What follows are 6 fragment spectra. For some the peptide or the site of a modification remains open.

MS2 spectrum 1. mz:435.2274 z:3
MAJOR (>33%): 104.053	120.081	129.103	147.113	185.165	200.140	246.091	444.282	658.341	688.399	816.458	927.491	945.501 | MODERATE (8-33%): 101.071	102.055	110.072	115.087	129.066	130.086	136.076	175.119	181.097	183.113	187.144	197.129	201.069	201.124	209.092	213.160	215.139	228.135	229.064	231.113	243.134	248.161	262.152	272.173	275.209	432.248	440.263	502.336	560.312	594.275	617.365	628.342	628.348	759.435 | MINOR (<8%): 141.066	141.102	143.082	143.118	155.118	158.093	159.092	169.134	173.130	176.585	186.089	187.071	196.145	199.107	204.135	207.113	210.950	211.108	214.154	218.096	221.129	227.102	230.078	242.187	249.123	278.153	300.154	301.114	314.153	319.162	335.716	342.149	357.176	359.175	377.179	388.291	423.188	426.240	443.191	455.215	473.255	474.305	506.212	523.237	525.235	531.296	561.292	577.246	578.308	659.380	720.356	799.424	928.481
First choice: MNLEGAAN[Deamidated]NLKK (prob. 0.95)
Mods: deamidation on N8 | Molecular formula: C54H94N16O19S | Calculated mass: 1302.6602 Da | Precursor mass error: +0.1 ppm | Bonds covered: 10 of 11 | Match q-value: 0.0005 | Residues whose order the peaks leave open: M1-N2
Peaks accounted for: 147.113 y1, 275.209 y2, 388.291 y3, 502.336 y4, 617.365 y5, 688.399 y6, 759.435 y7, 816.458 y8, 945.501 y9, 473.255 y9^2+, 246.091 b2, 359.175 b3, 129.103 y1-H2O, 130.086 y1-NH3, 799.424 y8-NH3, 927.491 y9-H2O, 928.481 y9-NH3, 578.308 y11-NH3^2+, 229.064 b2-NH3, 342.149 b3-NH3, 218.096 a2, 300.154 int(LEG), 301.114 int(AN[Deamidated]N), 357.176 int(NLE), 102.055 imm(E), 104.053 imm(M)

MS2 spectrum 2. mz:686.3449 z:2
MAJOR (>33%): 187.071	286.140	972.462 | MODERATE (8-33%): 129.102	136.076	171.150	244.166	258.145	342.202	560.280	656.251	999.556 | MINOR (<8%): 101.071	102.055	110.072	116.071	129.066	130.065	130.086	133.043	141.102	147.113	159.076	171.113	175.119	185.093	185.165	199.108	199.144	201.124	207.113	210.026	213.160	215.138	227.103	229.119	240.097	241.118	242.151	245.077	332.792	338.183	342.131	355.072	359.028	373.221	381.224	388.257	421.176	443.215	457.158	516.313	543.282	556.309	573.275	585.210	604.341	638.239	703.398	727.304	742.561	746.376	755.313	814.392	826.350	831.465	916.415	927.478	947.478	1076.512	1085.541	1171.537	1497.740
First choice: DAVIPEDDQAVAK isolated at M+1 (prob. 0.99)
Mods: none | Molecular formula: C58H95N15O23 | Calculated mass: 1369.6725 Da | Bonds covered: 7 of 12 | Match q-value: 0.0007 | Residues whose order the peaks leave open: D1-A2, P5-E6, A10-A12
Peaks accounted for: 147.113 y1, 388.257 y4, 516.313 y5, 746.376 y7, 972.462 y9, 1085.541 y10, 543.282 y10^2+, 187.071 b2, 286.140 b3, 129.102 y1-H2O, 130.086 y1-NH3, 201.124 y2-NH3, 159.076 a2, 258.145 a3, 171.113 int(AV), 185.165 int(VI-CO), 199.108 int(PE-CO), 213.160 int(VI), 227.103 int(PE), 242.151 int(AVA), 245.077 int(ED), 342.131 int(PED), 457.158 int(PEDD), 656.251 int(PEDDQA), 101.071 imm(Q), 102.055 imm(E)

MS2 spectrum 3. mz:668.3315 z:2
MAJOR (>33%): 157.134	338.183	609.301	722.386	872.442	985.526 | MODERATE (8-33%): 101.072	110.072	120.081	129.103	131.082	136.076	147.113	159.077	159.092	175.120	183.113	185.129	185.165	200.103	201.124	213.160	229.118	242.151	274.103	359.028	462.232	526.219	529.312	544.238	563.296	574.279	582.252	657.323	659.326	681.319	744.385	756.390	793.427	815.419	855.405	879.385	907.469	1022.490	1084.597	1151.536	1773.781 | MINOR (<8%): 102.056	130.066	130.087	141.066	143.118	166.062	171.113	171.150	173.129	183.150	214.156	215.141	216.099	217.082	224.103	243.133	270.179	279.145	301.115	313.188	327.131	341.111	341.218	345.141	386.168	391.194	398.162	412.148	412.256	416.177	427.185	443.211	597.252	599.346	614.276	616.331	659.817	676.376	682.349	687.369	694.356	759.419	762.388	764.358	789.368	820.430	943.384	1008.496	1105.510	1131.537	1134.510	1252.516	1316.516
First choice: ALEDNAIFAS[Formyl]TR (prob. 0.55); or ALEDNAIFAST[Formyl]R (prob. 0.35)
Too few site-determining ions to place the modification firmly.
Peaks accounted for (best match): 175.120 y1, 391.194 y3, 462.232 y4, 609.301 y5, 722.386 y6, 793.427 y7, 907.469 y8, 1022.490 y9, 1151.536 y10, 185.129 b2, 614.276 b6, 1134.510 y10-NH3, 526.219 b5-NH3, 597.252 b6-NH3, 157.134 a2, 659.326 precursor-H2O^2+, 659.817 precursor-NH3^2+, 301.115 int(DNA), 102.056 imm(E), 120.081 imm(F)

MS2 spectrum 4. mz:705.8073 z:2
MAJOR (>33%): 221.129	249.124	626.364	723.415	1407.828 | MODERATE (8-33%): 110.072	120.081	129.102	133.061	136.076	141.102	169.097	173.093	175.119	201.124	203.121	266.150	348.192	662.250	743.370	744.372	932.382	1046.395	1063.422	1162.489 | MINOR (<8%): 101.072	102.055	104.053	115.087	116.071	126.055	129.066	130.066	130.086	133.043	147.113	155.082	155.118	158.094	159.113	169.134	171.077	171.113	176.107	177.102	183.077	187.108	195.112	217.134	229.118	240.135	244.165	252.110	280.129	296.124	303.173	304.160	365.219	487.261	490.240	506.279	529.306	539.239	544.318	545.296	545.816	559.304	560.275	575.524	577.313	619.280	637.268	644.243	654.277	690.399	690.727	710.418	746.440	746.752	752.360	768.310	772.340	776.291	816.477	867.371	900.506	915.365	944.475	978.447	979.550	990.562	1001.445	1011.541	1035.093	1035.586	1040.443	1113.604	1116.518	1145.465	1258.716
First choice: TFVMGVNHNDYN (prob. 0.99)
Mods: none | Molecular formula: C61H87N17O20S | Calculated mass: 1409.6034 Da | Precursor mass error: -2.4 ppm | Bonds covered: 7 of 11 | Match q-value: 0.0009 | Specificity: one end was not made by the enzyme | Residues whose order the peaks leave open: T1-F2, G5-V6, H8-D10
Peaks accounted for: 133.061 y1, 296.124 y2, 662.250 y5, 776.291 y6, 932.382 y8, 1063.422 y9, 1162.489 y10, 249.124 b2, 348.192 b3, 644.243 y5-H2O, 915.365 y8-NH3, 1046.395 y9-NH3, 1145.465 y10-NH3, 221.129 a2, 104.053 imm(M), 110.072 imm(H), 120.081 imm(F), 136.076 imm(Y)

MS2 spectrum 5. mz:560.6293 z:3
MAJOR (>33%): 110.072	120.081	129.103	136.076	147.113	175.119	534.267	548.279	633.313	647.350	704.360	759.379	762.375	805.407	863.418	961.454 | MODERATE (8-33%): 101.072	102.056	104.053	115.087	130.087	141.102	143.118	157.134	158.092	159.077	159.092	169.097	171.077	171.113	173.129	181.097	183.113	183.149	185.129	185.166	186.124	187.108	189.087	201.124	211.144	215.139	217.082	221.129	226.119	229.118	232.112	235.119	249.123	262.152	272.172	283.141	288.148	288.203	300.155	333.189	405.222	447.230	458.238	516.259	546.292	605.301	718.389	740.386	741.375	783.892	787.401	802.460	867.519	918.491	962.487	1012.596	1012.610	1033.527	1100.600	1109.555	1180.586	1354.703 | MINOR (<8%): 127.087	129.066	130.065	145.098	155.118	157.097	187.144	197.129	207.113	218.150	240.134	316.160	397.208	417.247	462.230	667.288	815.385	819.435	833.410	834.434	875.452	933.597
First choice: LSGGK[Carbamidomethyl]AFVTDVTNASR (prob. 0.70)
Peaks accounted for: 175.119 y1, 262.152 y2, 333.189 y3, 447.230 y4, 548.279 y5, 647.350 y6, 762.375 y7, 863.418 y8, 962.487 y9, 1109.555 y10, 1180.586 y11, 740.386 y14^2+, 783.892 y15^2+, 201.124 b2, 718.389 b7, 918.491 b9, 1033.527 b10, 158.092 y1-NH3, 316.160 y3-NH3, 183.113 b2-H2O, 240.134 b3-H2O, 173.129 a2, 120.081 imm(F)

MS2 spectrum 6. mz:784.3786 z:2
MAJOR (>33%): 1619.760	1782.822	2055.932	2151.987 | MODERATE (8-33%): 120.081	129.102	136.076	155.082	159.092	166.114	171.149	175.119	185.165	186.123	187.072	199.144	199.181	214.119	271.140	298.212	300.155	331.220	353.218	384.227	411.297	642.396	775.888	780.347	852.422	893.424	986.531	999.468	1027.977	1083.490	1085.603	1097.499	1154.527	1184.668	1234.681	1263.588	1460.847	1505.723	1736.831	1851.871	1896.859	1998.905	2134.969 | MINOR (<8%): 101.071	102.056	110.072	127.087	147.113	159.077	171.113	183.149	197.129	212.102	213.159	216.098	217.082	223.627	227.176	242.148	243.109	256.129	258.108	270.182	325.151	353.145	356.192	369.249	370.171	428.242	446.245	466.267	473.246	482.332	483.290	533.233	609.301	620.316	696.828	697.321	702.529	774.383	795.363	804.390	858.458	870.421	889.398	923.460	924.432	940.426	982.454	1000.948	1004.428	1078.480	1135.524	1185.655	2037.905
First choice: EGLLAC[Carbamidomethyl]ASFDQSIR isolated at M+1 (prob. 0.75)
Peaks accounted for: 175.119 y1, 852.422 y7, 923.460 y8, 1083.490 y9, 1154.527 y10, 187.072 b2, 300.155 b3, 466.267 b5-H2O, 102.056 a1, 159.077 a2, 101.071 imm(Q), 120.081 imm(F)

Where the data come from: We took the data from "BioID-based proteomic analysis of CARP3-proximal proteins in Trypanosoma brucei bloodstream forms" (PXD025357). In terms of species, the sample is from Trypanosoma brucei. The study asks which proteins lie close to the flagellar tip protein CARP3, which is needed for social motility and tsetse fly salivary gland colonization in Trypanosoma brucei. Proteolysis: trypsin. These spectra were measured on Q Exactive. These are deconvoluted peaks, so an ion of higher charge, the precursor included, can appear at its 1+ m/z.